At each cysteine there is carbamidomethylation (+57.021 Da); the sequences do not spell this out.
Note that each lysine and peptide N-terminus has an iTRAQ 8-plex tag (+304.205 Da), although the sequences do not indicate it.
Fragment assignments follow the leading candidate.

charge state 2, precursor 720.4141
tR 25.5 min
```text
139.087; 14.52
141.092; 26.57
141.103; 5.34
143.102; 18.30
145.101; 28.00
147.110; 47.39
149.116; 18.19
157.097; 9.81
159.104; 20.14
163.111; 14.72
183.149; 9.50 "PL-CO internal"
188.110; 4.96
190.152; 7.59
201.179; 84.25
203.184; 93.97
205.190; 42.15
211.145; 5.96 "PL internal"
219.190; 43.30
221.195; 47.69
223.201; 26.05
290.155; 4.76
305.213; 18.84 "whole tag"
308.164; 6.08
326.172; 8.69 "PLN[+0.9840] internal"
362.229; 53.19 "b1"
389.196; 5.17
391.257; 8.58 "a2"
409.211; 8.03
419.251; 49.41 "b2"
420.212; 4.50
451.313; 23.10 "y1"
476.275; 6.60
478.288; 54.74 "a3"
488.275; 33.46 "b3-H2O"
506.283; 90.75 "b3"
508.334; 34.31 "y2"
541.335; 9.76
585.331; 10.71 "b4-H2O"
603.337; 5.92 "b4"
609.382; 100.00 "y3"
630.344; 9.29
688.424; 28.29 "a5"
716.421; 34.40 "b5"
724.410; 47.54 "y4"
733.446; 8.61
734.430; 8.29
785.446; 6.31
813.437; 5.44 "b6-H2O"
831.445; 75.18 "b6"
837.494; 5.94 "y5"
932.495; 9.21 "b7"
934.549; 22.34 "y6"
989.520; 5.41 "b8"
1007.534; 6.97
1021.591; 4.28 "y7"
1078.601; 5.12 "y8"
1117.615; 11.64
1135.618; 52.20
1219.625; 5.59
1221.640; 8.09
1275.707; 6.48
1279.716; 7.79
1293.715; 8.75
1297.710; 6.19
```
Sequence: GGSPLN[+0.9840]TGK [99%]
Modified residues: deamidation on N6
Calculated monoisotopic mass: 1438.8241 Da
Precursor error: -7.3 ppm
Explained intensity: 50%
Bonds covered: 8 of 8
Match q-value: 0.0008
Measured neutral mass: 1438.814 Da
Residues whose order the peaks leave open: none

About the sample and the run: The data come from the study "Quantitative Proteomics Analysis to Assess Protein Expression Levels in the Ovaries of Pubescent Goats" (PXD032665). Sampled organism(s): Capra hircus. Sample conditions: strain: Anhui white goat; material: ovary; itraq mix: prepubertal and pubertal ovaries. The sample was digested using trypsin. The spectra were recorded on Q Exactive HF.